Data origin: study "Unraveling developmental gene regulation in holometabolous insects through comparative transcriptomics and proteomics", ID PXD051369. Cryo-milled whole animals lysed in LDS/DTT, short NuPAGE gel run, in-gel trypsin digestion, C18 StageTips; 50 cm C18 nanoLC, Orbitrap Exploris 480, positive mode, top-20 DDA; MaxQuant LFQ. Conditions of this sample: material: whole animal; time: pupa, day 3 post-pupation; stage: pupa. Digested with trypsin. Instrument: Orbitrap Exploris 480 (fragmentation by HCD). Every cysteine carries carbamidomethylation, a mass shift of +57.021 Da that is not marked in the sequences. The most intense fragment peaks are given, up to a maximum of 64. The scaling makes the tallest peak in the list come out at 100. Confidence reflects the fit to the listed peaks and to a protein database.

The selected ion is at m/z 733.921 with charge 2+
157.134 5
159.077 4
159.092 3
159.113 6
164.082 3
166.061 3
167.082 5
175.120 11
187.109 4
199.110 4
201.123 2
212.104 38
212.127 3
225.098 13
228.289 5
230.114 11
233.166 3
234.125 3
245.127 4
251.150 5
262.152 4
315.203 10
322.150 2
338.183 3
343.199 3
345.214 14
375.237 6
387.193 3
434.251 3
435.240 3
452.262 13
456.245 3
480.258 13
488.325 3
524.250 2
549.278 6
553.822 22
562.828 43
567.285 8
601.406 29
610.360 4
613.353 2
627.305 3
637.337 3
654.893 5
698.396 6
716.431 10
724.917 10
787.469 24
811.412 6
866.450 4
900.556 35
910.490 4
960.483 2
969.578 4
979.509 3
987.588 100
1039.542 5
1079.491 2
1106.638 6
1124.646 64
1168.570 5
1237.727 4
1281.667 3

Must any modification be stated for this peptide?
Negative.

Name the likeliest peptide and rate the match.
ASAIHSLADLLLSR
Confidence in the match: secure

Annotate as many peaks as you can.
ion	m/z
y1	175.120
y2	262.152
y3	375.237
y4	488.325
y5	601.406
y6	716.431
y7	787.469
y8	900.556
y9	987.588
y10	1124.646
y10++	562.828
y11	1237.727
y12++	654.893
y13++	698.396
b2	159.077
b3	230.114
b4	343.199
b5	480.258
b6	567.285
b9	866.450
y2-NH3	245.127
y9-H2O	969.578
y10-H2O	1106.638
y10-H2O++	553.822
y11-H2O++	610.360
b3-H2O	212.104
b6-H2O	549.278
a4	315.203
a5	452.262
parent-H2O++	724.917
internal SL	201.123
internal HS	225.098
internal IH	251.150
internal IHS	338.183
Probable co-eluting peptide: SVLEEVIAHWER, charge 2, m/z 734.38; its peaks: b2 187.109, y4 627.305, y7 910.490, y8 1039.542, y10 1281.667